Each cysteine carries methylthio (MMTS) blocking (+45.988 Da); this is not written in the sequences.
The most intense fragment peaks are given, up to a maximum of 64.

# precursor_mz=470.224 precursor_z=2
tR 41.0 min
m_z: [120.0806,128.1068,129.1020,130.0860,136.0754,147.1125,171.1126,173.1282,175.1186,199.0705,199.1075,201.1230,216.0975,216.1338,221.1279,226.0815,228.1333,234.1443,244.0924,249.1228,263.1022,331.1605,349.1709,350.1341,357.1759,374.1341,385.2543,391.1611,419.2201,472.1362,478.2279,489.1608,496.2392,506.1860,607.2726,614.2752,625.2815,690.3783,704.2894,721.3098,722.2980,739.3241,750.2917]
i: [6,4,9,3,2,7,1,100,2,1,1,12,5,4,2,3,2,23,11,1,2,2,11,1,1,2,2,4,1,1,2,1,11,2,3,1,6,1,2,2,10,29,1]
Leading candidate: SLNEFDSK
Assignment confidence: 0.99
Mods: none; Chemical formula: C40H62N10O16; Calculated mass: 938.4345 Da; Cleavages seen: 6 of 7; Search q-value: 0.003; Species: Marchantia polymorpha; Measured neutral mass: 938.433 Da; Stretches of unproven order: S1-L2
Fragment assignments: F immonium (120.08), y1-H2O+ (129.10), y1-NH3+ (130.09), y1+ (147.11), a2+ (173.13), b2+ (201.12), internal NE-CO (216.10), y2-H2O+ (216.13), internal NE-H2O (226.08), internal LN (228.13), y2+ (234.14), internal NE (244.09), internal FD (263.10), y3-H2O+ (331.16), y3+ (349.17), internal FDS (350.13), internal LNE (357.18), internal NEF (391.16), y4-H2O+ (478.23), y4+ (496.24), internal NEFD (506.19), y5-H2O+ (607.27), y5+ (625.28), y6-H2O+ (721.31), y6-NH3+ (722.30), y6+ (739.32)

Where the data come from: The biological source of the sample is Marchantia polymorpha. Digestion of the proteins employed trypsin. For these measurements the instrument was Orbitrap Exploris 480 and fragmentation was done by HCD.